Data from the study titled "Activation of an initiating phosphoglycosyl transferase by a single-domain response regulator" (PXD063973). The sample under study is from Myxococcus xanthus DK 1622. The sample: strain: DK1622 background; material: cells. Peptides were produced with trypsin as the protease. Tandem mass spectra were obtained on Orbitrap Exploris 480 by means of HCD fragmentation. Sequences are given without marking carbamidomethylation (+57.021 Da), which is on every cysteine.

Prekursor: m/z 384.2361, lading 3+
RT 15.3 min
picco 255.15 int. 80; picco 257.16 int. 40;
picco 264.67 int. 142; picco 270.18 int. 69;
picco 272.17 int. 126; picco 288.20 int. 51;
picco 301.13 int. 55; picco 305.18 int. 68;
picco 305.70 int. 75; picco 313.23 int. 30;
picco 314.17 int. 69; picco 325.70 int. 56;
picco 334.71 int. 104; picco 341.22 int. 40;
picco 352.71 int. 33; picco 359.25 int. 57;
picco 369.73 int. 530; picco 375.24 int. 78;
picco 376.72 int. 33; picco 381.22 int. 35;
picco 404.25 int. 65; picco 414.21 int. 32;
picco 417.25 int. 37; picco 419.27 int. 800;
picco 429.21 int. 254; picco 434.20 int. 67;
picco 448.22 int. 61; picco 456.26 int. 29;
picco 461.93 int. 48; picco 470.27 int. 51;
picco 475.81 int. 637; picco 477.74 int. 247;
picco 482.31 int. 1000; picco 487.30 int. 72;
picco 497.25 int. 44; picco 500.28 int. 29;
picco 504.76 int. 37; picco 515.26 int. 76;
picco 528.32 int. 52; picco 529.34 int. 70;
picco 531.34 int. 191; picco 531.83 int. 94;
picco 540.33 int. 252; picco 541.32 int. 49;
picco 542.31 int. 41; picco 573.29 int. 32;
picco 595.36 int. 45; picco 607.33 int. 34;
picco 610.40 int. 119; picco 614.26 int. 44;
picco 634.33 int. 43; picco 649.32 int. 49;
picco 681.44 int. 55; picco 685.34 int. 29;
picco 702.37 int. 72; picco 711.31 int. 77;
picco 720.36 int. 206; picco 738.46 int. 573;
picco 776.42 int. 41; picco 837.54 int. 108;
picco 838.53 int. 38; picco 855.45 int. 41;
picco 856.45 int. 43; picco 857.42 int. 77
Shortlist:
  AEIVGAKPLPR: 99%
PTMs: none; Molecular formula: C52H91N15O14; Explained intensity: 61%; Bonds covered: 8 of 10; From protein: DNA topoisomerase domain protein (MXAN_1532, Q1DC39); Position in protein: 40-50
Interpreted peaks: 255.15: y2-NH3, 257.16: internal GAK, 270.18: internal IVG, 272.17: y2, 305.70: y5(2+), 314.17: b3, 341.22: y6(2+), 369.73: y7(2+), 419.27: y8(2+), 470.27: b5, 475.81: y9(2+), 482.31: y4, 531.34: y10-H2O(2+), 540.33: y10(2+), 610.40: y5, 681.44: y6, 738.46: y7, 837.54: y8